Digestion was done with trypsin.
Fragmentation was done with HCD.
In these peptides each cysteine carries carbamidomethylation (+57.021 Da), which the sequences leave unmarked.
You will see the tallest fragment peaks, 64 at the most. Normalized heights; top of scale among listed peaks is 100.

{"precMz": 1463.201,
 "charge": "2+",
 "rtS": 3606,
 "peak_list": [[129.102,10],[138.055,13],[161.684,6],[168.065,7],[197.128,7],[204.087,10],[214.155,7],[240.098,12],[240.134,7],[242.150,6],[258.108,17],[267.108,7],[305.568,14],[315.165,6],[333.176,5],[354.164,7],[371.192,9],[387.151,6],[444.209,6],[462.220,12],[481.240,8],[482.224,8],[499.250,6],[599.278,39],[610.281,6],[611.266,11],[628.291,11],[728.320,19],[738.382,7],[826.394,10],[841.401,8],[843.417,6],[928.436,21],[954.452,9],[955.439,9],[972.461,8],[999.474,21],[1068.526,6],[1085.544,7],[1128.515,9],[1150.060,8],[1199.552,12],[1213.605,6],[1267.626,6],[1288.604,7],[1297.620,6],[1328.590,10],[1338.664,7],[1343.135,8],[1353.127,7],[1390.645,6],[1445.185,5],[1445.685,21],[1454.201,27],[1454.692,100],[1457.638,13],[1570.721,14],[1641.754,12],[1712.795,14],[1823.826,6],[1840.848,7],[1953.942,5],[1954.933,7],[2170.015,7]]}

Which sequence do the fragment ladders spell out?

At charge 2+, a precursor m/z of 1463.201 gives a neutral mass of 2924.387 Da.

From the C-terminus, the y series, with water plus one proton (19.018) as its origin:
y? 333.176: +314.158 = a gap that fits K + W (order open)
y? 462.220: +129.044 = E
y? 599.278: +137.058 = H
y? 728.320: +129.042 = E
y? 841.401: +113.081 = L/I
y? 928.436: +87.035 = S
y? 999.474: +71.038 = A
y? 1128.515: +129.041 = E
y? 1199.552: +71.037 = A
y? 1328.590: +129.038 = E
y? 1457.638: +129.048 = E
y? 1570.721: +113.083 = L/I
y? 1641.754: +71.033 = A
y? 1712.795: +71.041 = A
y? 1840.848: +128.053 = Q
y? 1953.942: +113.094 = L/I
y? 2170.015: +216.073 = a gap that fits D + T, or E + S (order open)
Beyond the last y ion, up to the whole peptide (MH+): 755.38 = an open gap

b ladder, starting at 1.007 for a proton, read from the N-terminus:
b2 242.150: +241.143 = a gap that fits L/I + Q (order open)
b3 371.192: +129.042 = E
b4 499.250: +128.058 = Q
b5 628.291: +129.041 = E
b7 843.417: +215.126 = a gap that fits K + S (order open)
b8 972.461: +129.044 = E
b9 1085.544: +113.083 = L/I
b10 1213.605: +128.061 = Q

Across the two ladders, b 628.291 to the complement of y 2170.015: 128.10 = K
Across the two ladders, b 843.417 to the complement of y 2170.015: 87.03 = S

The steps fix [241.143]EQEKSELQAALEEAEASLEHE[314.158], where a mass stands for residues that they leave open. L is written for L/I.

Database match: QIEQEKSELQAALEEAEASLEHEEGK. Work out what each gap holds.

241.143 = QI (calculated 241.143)
314.158 = EGK (calculated 314.159)
Calculated mass 2924.389 Da; observed 2924.387 Da.

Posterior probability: 99%
Explained peaks: {"y3+": 333.176, "y4+": 462.220, "y5+": 599.278, "y6+": 728.320, "y7+": 841.401, "y8+": 928.436, "y9+": 999.474, "y10+": 1128.515, "y11+": 1199.552, "y12+": 1328.590, "y13+": 1457.638, "y14+": 1570.721, "y15+": 1641.754, "y16+": 1712.795, "y17+": 1840.848, "y18+": 1953.942, "y20+": 2170.015, "b2+": 242.150, "b3+": 371.192, "b4+": 499.250, "b5+": 628.291, "b7+": 843.417, "b8+": 972.461, "b9+": 1085.544, "b10+": 1213.605, "y1-H2O+": 129.102, "y3-H2O+": 315.165, "y4-H2O+": 444.209, "y17-NH3+": 1823.826, "y25-NH3++": 1390.645, "b3-NH3+": 354.164, "b4-H2O+": 481.240, "b4-NH3+": 482.224, "b5-H2O+": 610.281, "b5-NH3+": 611.266, "b6-H2O+": 738.382, "b7-NH3+": 826.394, "b8-H2O+": 954.452, "b8-NH3+": 955.439, "b9-NH3+": 1068.526, "b11-NH3+": 1267.626, "b23-NH3++": 1288.604, "b24-NH3++": 1353.127, "a2+": 214.155, "prec-H2O++": 1454.201, "prec-NH3++": 1454.692, "internal EQ-H2O": 240.098, "internal EQ": 258.108, "internal EH": 267.108, "internal EQE": 387.151, "y18+ isotope": 1954.933}